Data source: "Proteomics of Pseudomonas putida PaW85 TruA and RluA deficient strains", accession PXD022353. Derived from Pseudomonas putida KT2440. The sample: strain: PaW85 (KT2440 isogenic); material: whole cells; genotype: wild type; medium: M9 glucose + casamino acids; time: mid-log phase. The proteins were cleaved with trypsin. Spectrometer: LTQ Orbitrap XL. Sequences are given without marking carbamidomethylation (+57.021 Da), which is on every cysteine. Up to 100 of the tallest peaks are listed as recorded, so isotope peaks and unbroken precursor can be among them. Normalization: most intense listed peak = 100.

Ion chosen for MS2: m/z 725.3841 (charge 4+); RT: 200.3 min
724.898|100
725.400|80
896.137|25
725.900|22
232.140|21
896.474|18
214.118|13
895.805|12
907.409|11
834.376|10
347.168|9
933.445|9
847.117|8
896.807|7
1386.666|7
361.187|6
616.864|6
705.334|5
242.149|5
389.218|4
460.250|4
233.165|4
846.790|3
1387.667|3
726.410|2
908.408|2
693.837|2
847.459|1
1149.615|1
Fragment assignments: [(232.140, "y2"), (347.168, "y3"), (460.250, "y4"), (705.334, "y6"), (834.376, "y7"), (933.445, "y8"), (1386.666, "y12"), (693.837, "y12++"), (895.805, "y24+++"), (214.118, "b2"), (361.187, "b3"), (242.149, "int(LQ)"), (389.218, "int(FLQ)"), (896.137, "y24+++ isotope"), (896.474, "y24+++ 2nd isotope"), (896.807, "y24+++ 3rd isotope"), (1387.667, "y12 isotope")]
Interpretation: NVFLQLNADKIAGKPENIVENMIN(deam)GR
Estimated confidence: strong, 90%
Elemental formula: C126H208N36O40S
Explained intensity: 40%
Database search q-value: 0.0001
Source protein: Elongation factor Ts (tsf, Q88MH9)
Protein positions: 196-221
Precursor neutral mass: 2897.507 Da
Residues whose order the peaks leave open: N1-V2, L4-K14, P15-I18, N21-M22, G25-R26